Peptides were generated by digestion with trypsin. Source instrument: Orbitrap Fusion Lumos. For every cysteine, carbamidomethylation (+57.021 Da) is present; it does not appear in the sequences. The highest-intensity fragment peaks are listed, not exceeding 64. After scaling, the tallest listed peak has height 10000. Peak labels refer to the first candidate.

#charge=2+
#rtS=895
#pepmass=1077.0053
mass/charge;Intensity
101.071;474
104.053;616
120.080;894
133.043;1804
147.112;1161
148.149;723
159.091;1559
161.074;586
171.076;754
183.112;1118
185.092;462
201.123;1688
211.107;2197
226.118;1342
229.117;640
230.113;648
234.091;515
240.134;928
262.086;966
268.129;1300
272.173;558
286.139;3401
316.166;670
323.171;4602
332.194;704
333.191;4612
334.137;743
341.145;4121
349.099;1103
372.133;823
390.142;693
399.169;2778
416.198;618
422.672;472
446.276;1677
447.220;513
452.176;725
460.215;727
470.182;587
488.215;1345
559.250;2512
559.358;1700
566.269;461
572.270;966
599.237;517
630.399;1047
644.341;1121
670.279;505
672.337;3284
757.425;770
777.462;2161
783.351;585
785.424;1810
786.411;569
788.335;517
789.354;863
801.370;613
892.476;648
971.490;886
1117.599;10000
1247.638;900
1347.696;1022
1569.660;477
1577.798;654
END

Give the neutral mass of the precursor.
The expression (m/z − 1.00728) × 2 evaluates to 2151.996 Da.

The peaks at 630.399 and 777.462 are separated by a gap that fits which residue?
With a residue mass of 147.068, phenylalanine (F) matches the gap of 147.063.

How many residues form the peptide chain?
The peptide is 18 residues long.

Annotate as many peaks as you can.
147.112 y1 +K, 333.191 y2 +W, 446.276 y3 +L, 559.358 y4 +L, 630.399 y5 +A, 777.462 y6 +F, 1117.599 y9 +PQD, 1347.696 y11 +TE, 229.117 b2 +EV, 286.139 b3 +G, 316.166 y2-NH3, 211.107 b2-H2O, 268.129 b3-H2O, 399.169 b4-H2O, 201.123 a2, 226.118 PQ internal, 230.113 TQ internal, 234.091 CT-CO internal, 262.086 CT internal, 332.194 FAL internal, 334.137 DFA internal, 341.145 PQD internal, 349.099 GMC internal, 372.133 CTQ-H2O internal, 390.142 CTQ internal, 447.220 DFAL internal, 488.215 PQDF internal, 559.250 PQDFA internal, 672.337 PQDFAL internal, 101.071 imm. Q, 104.053 imm. M, 120.080 imm. F, 133.043 imm. C(cam), 159.091 imm. W

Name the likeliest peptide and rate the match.
EVGMCTQTEPQDFALLWK (confident)

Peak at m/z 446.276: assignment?
m/z 446.276, ion y3, the last 3 residues (LWK), charge 1+.

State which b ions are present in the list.
b2 and b3.

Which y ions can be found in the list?
y1, y2, y3, y4, y5, y6, y9 and y11.